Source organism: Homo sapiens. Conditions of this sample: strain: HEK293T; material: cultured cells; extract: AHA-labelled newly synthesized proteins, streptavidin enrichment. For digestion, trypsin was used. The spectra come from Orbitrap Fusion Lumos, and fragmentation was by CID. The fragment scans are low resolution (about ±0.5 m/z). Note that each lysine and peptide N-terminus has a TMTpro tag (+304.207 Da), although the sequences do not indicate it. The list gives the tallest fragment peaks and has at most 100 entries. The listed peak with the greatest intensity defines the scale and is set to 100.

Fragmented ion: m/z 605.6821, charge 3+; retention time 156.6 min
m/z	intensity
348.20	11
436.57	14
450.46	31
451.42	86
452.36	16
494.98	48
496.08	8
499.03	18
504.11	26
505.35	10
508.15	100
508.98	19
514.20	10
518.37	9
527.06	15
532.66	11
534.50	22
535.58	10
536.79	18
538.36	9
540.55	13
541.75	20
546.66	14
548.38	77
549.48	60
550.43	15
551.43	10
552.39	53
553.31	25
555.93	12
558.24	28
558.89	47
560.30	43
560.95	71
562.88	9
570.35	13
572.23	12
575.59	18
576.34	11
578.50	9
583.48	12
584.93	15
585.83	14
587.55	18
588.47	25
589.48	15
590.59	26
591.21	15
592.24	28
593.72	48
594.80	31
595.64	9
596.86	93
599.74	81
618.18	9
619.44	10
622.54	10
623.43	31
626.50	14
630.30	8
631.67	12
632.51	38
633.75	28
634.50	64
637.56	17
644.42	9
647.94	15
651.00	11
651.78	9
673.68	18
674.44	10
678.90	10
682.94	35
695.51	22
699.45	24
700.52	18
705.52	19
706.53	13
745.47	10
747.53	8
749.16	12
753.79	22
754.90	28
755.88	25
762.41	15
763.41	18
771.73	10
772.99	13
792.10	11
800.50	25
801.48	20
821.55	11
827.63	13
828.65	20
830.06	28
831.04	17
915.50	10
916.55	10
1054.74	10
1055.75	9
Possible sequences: {"STLVGHDTFTK selected as M+1": "long shot", "QDM[Oxidation]LALQMIK": "long shot", "QDMLALQM[Oxidation]IK": "long shot"}
Precursor neutral mass: 1814.024 Da (M+1 peak)
Peak identities, assuming the first: {"b6(2+)": 450.46, "y1": 451.42, "y1 M+1": 452.36, "b7(2+)": 508.15, "y6(2+)": 527.06, "y2": 552.39, "y2 M+1": 553.31, "p-H2O(3+)": 599.74, "y3": 699.45, "b4": 705.52, "b5": 762.41, "y4": 800.50, "y5": 915.50}